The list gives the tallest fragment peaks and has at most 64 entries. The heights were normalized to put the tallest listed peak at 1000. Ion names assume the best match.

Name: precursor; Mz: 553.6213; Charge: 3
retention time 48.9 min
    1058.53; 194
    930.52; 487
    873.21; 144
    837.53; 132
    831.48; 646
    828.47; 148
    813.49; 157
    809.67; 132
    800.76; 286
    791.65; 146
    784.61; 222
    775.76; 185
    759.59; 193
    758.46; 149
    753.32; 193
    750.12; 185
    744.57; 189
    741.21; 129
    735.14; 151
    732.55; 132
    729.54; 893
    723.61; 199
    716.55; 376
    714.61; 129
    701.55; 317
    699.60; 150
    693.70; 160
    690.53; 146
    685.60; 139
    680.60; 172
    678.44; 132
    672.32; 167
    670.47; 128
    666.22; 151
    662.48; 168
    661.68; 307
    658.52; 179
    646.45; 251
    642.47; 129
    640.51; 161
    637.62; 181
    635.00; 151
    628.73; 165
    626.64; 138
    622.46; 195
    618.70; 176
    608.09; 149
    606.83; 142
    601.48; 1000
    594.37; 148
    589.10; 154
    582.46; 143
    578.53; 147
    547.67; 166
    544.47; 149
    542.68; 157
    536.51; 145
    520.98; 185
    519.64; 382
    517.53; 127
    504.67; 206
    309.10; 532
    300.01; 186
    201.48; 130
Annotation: b6^2+ 309.10, b5 519.64, b11^2+ 578.53, y5 601.48, b13^2+ 678.44, y6 716.55, y13^2+ 723.61, b7 729.54, b8 828.47, y7 831.48, y8 930.52, b10 1058.53
Candidates, best first: {"GRGFTPIVDDPVTER": "high, 99%"}
Modifications: none; Chemical formula: C72H115N21O24; Calculated mass: 1657.8424 Da; Error: -0.2 ppm; Matched intensity: 37%; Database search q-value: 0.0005; Observed mass: 1657.842 Da

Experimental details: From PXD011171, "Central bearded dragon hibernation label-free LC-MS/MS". Taxon: Pogona vitticeps. Digestion: trypsin. Mass spectrometer: Orbitrap Fusion Lumos. Fragment masses are of low resolution, good to about 0.5 m/z.